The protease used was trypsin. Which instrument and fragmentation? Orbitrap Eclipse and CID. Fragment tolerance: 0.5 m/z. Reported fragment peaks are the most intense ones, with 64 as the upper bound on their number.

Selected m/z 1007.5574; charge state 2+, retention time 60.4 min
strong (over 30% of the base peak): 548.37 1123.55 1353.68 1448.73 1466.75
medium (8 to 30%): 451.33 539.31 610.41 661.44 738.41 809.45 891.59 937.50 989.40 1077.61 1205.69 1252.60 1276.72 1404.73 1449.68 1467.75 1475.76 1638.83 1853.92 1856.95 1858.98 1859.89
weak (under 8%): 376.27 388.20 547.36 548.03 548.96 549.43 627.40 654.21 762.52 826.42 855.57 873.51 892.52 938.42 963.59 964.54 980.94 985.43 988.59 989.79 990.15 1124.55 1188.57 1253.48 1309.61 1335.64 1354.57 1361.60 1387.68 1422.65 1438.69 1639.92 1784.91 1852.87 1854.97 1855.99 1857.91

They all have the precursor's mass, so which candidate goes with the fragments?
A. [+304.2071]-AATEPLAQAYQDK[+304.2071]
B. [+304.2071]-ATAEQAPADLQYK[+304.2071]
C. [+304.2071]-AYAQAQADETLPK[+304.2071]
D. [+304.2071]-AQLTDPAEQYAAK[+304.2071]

Choice C, [+304.2071]-AYAQAQADETLPK[+304.2071].

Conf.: near certain
Assignments: [(548.37, "y2+"), (1466.75, "b11+"), (1448.73, "b11-H2O+"), (1123.55, "b8+"), (1353.68, "b10+"), (937.50, "b6+"), (891.59, "y5+"), (738.41, "b4+"), (809.45, "b5+"), (1252.60, "b9+"), (1276.72, "y9+"), (1467.75, "b11+ iso1"), (539.31, "b2+"), (661.44, "y3+"), (1077.61, "y7+"), (1638.83, "y12+"), (1205.69, "y8+"), (610.41, "b3+"), (451.33, "y1+"), (1475.76, "y11+"), (1404.73, "y10+"), (762.52, "y4+"), (376.27, "b1+"), (1438.69, "a11+"), (1335.64, "b10-H2O+"), (1188.57, "y8-NH3+"), (1354.57, "b10+ iso1"), (1253.48, "b9+ iso1"), (1124.55, "b8+ iso1"), (873.51, "y5-H2O+"), (938.42, "b6+ iso1"), (1639.92, "y12+ iso1"), (1387.68, "y10-NH3+"), (988.59, "y6-H2O+"), (892.52, "y5+ iso1")]